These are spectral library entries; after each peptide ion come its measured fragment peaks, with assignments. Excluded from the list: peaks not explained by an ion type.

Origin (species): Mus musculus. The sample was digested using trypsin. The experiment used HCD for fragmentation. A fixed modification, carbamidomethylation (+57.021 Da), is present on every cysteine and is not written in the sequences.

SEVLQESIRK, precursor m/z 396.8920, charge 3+
101.0715 13 immonium Q
102.0554 19 immonium E
129.1024 18 y1-H2O
130.0864 7 y1-NH3
147.1128 11 y1
183.1129 13 int. SI-H2O
185.1650 54 int. VL-CO
189.0871 100 a2
200.1397 7 y3-NH3++
201.1236 13 int. SI
213.1599 21 int. VL
217.0820 69 b2
229.1186 5 int. EV
242.1499 16 int. LQ
252.1690 5 y4++
303.2137 7 y2
316.1508 9 b3
371.7136 29 y6-H2O++
372.2057 39 y6-NH3++
380.7191 23 y6++
416.2990 5 y3
437.2612 53 y7++
486.7950 33 y8++
503.3299 33 y4
542.3112 7 y9-H2O++
614.3629 8 y5-H2O
632.3724 62 y5
742.4221 7 y6-H2O
743.4048 18 y6-NH3
760.4315 77 y6
873.5154 18 y7
Estimated confidence: 99%